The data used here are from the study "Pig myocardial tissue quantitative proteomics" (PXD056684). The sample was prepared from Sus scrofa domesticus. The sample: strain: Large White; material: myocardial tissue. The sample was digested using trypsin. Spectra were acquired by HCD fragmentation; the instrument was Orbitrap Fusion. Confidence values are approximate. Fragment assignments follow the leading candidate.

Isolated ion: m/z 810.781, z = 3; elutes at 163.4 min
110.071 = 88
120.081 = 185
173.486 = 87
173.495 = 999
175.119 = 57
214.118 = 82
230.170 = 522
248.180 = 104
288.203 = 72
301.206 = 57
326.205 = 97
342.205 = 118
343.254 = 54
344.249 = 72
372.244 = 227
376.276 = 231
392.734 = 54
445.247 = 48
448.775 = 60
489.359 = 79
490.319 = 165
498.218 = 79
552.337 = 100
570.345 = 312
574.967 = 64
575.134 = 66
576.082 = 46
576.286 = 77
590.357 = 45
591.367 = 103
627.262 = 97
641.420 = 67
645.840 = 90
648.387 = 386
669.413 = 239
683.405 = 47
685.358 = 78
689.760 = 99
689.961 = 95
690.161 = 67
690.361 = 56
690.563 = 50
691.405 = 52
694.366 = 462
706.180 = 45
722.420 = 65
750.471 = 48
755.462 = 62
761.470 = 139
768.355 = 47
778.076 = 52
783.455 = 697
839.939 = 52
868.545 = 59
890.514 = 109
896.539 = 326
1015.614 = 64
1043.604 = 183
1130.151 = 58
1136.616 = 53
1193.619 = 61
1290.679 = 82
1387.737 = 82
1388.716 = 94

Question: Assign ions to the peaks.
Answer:
- 783.455: b6
- 230.170: cleaved tag
- 694.366: y11^2
- 648.387: y4
- 896.539: b7
- 570.345: b4
- 669.413: b5
- 376.276: y1
- 372.244: b2
- 120.081: Imm-F
- 1043.604: b8
- 490.319: y2
- 761.470: y5
- 890.514: y6
- 591.367: y3
- 552.337: b4-H2O
- 627.262: internal PPSSEE
- 645.840: y10^2
- 214.118: internal VN
- 1290.679: y10
- 1387.737: y11
- 498.218: internal PPSSE
- 685.358: y11-H2O^2
- 344.249: a2
- 641.420: a5
- 1015.614: a8
- 755.462: a6
- 1193.619: y9
- 868.545: a7
- 301.206: b1

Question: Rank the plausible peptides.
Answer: [TMT6plex]-AAPTVNLFPPSSEELGTNK[TMT6plex] [99%]

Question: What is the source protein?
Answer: Ig lambda chain C region (P01846), residues 4 to 22 (shared; other genes: 9).

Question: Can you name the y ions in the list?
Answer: y1, y2, y3, y4, y5, y6, y9, y10 and y11.

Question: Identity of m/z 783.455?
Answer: m/z 783.455 corresponds to b6, i.e. the first 6 residues (AAPTVN), charge 1+.